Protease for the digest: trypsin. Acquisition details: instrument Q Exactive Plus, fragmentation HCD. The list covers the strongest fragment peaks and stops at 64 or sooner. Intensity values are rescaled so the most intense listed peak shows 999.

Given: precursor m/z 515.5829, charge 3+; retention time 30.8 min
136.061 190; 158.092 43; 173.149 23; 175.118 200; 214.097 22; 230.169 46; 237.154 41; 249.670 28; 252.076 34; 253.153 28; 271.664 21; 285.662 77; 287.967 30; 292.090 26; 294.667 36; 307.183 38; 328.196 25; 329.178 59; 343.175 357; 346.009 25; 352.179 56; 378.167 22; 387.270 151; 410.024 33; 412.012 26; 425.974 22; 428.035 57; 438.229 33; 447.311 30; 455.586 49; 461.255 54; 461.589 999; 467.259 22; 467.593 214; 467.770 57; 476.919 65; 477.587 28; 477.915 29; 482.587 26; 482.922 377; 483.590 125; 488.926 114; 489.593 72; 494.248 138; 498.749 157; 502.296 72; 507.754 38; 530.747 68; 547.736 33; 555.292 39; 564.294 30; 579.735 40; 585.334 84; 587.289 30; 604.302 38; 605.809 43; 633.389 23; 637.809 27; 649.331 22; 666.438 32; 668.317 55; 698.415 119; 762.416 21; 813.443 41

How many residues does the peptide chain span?
Its length is 10 residues.

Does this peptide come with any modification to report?
Yes (a TMT 6/10/11-plex tag on the N-terminus, phosphorylation on S1 and oxidation on M6).

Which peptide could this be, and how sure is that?
(+229.16)-S(+79.97)RDDLM(+15.99)DLVR
Confidence: firm

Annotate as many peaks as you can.
175.118 -> y1+, 387.270 -> y3+, 502.296 -> y4+, 649.331 -> y5+, 762.416 -> y6+, 579.735 -> b7++, 158.092 -> y1-NH3+, 585.334 -> y5-CH4SO+, 698.415 -> y6-CH4SO+, 813.443 -> y7-CH4SO+, 285.662 -> b3-H3PO4++, 343.175 -> b4-H3PO4++, 530.747 -> b7-H3PO4++, 587.289 -> b8-H3PO4++, 482.922 -> prec-H3PO4+++, 494.248 -> prec-CH4SO+++, 230.169 -> cleaved tag

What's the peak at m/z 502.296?
m/z 502.296 = y4+; the last 4 residues (DLVR), charge 1+.

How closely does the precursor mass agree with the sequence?
The calculated value is m/z 515.5829, and the resulting error is 0.0 ppm.